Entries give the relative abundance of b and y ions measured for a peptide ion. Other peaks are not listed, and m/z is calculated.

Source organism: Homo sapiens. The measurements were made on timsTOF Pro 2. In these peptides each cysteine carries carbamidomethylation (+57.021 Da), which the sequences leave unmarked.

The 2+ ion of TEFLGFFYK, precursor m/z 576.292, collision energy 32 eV
231.10 83 b2+
310.18 68 y2+
457.24 100 y3+
604.31 59 y4+
661.33 57 y5+
774.42 84 y6+
921.49 71 y7+
1050.53 78 y8+

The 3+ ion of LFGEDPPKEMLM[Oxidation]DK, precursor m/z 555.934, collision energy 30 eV
262.14 67 y2+
318.18 27 b3+
447.22 31 b4+
504.25 64 y8++
552.78 92 y9++
562.25 36 b5+
610.29 38 y10++
703.32 47 y12++
776.85 100 y13++
782.34 37 y6+
884.45 44 b8+
910.44 33 y7+
1007.49 29 y8+
1104.54 26 y9+
1144.53 48 b10+

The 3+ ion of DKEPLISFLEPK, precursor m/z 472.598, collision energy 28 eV
244.17 72 y2+
373.17 41 b3+
392.22 59 b7++
470.22 48 b4+
486.29 60 y4+
522.29 63 b9++
583.31 82 b5+
633.36 100 y5+
696.39 73 b6+
720.39 59 y6+
833.48 41 y7+